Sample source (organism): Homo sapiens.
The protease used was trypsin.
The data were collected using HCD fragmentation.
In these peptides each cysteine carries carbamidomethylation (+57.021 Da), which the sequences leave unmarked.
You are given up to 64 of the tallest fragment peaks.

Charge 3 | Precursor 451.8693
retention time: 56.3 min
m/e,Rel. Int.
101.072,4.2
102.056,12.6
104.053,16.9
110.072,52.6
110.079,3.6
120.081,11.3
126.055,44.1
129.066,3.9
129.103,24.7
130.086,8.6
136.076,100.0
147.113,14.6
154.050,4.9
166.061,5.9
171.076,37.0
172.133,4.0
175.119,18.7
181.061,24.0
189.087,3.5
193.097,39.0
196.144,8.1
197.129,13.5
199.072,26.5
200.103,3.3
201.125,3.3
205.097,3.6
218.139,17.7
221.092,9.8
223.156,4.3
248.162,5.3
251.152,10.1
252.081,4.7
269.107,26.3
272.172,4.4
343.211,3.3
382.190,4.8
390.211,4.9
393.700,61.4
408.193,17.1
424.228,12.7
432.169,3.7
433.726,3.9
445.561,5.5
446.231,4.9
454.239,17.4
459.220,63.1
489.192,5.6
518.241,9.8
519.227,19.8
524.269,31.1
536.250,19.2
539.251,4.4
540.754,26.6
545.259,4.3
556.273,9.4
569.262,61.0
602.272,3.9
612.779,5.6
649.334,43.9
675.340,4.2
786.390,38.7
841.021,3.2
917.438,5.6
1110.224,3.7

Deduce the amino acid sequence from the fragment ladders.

The precursor, m/z 451.8693 with charge state 3+, has neutral mass 1352.586 Da.

y ladder from the C-terminus, baseline water + proton = 19.018:
y1 147.113: +128.095 = K
y2 248.162: +101.049 = T
y3 408.193: +160.031 = C(+57.02)
y4 536.250: +128.057 = Q
y5 649.334: +113.084 = L/I
y6 786.390: +137.056 = H
y7 917.438: +131.048 = M
End of the y ladder to MH+: 436.16 = a gap, left open

Putting the steps together: [436.16 Da]MHLQCTK. This is not a full sequence. Mass does not tell L from I, so L stands for either.

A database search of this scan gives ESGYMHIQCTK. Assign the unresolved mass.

- ESGY: calculated 436.159, observed 436.16
Total: 1352.585 Da calculated, 1352.586 Da from the precursor.

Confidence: 99%
Explained peaks: immonium Y 136.08 | y7 2+ 459.22 | y6 2+ 393.70 | y9 2+ 569.26 | immonium H 110.07 | y5 649.33 | GY-CO internal 193.10 | y6 786.39 | y8 2+ 540.75 | b2-H2O 199.07 | MH internal 269.11 | y1-H2O 129.10 | y4-NH3 519.23 | y4 536.25 | y3 408.19 | immonium M 104.05 | y1 147.11 | a1 102.06 | HI internal 251.15 | GY internal 221.09 | y4-H2O 518.24 | y1-NH3 130.09 | y7 917.44 | GYMH internal 489.19 | y10 2+ 612.78 | y2 248.16 | MHI internal 382.19 | YMHI internal 545.26 | HI-CO internal 223.16 | immonium Q 101.07 | YMH internal 432.17 | a2 189.09